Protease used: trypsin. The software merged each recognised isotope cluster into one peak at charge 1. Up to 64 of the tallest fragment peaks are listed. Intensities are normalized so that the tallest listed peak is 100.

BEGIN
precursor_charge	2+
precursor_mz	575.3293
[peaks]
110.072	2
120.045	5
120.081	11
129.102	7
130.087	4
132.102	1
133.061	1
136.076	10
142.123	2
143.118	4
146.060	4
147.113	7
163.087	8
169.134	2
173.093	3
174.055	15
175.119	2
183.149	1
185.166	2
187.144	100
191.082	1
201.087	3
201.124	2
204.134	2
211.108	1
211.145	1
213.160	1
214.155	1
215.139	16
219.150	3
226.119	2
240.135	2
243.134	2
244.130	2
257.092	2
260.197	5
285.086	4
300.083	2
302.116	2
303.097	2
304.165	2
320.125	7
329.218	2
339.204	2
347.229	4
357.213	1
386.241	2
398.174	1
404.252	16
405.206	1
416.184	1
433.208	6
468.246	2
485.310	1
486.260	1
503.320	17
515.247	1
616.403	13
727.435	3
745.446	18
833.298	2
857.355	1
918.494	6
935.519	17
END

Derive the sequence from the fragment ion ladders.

For precursor m/z 575.3293 and charge 2+: neutral mass 1148.644 Da.

y ladder from the C-terminus, baseline water + proton = 19.018:
y1 147.113: +128.095 = K
y2 260.197: +113.084 = L/I
y3 347.229: +87.032 = S
y4 404.252: +57.023 = G
y5 503.320: +99.068 = V
y6 616.403: +113.083 = L/I
y7 745.446: +129.043 = E
y8 935.519: +190.073 = W(+3.99)
Spacing between the final y ion and MH+: 214.13 = a gap consistent with L/I + T

Reading, N- to C-terminus: [214.13 Da]W[Trp->Kynurenin]ELVGSLK (unresolved stretches are given as masses). Any L could be I.

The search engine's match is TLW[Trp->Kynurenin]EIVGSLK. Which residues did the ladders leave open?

TL accounts for the 214.13 gap (calc. 214.132).
Peptide mass: 1148.644 Da (calculated).

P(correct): 90%
What each peak is: 187.144 a2, 745.446 y7, 503.320 y5, 935.519 y8, 404.252 y4, 215.139 b2, 616.403 y6, 147.113 y1, 320.125 int(W[Trp->Kynurenin]E), 129.102 y1-H2O, 918.494 y8-NH3, 433.208 int(LW[Trp->Kynurenin]E), 260.197 y2, 347.229 y3, 130.087 y1-NH3, 727.435 y7-H2O, 386.241 y4-H2O, 329.218 y3-H2O, 243.134 int(EI), 244.130 int(VGS), 304.165 int(LW[Trp->Kynurenin]), 302.116 int(W[Trp->Kynurenin]E-H2O), 185.166 int(IV-CO), 201.124 int(SL), 226.119 int(VGS-H2O), 213.160 int(IV), 357.213 int(IVGS), 485.310 y5-H2O